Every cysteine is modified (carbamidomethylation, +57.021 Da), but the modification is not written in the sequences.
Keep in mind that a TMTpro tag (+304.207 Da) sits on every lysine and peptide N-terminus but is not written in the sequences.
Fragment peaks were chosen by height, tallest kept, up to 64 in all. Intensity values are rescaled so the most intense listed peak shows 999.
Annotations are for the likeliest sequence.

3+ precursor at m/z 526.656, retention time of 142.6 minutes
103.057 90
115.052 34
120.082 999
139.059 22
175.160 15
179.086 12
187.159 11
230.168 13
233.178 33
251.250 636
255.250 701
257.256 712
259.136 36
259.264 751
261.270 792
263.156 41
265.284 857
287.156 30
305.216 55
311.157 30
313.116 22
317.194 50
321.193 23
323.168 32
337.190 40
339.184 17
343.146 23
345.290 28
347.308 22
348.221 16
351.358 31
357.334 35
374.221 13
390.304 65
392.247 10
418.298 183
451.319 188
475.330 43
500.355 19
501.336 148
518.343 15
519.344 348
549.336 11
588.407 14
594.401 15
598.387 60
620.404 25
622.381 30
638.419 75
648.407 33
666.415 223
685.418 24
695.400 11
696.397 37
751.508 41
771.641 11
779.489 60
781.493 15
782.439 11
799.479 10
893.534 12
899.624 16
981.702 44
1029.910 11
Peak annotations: 120.08 [F immonium], 519.34 [b2], 666.42 [b3], 451.32 [y1], 418.30 [b1], 501.34 [b2-H2O], 638.42 [a3], 390.30 [a1], 779.49 [b4], 598.39 [y2], 305.22 [tag ion], 648.41 [b3-H2O], 685.42 [y3], 893.53 [b5], 782.44 [y4-NH3]
Possible sequences:
- LTFLNSFK - 99%
Formula: C63[13C]14H122N12[15N]4O18
Theoretical neutral mass: 1576.9474 Da
Explained intensity: 31%
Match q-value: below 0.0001

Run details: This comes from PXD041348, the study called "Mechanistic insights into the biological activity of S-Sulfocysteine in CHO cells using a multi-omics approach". The specimen is from Cricetulus griseus. The sample: run type: fraction series; strain: CHO-K1 GS; material: cells; extract: tryptic peptides, high pH reversed-phase fraction; fraction: fraction 4. Protease: trypsin. The mass spectrometer used for acquisition was timsTOF Pro.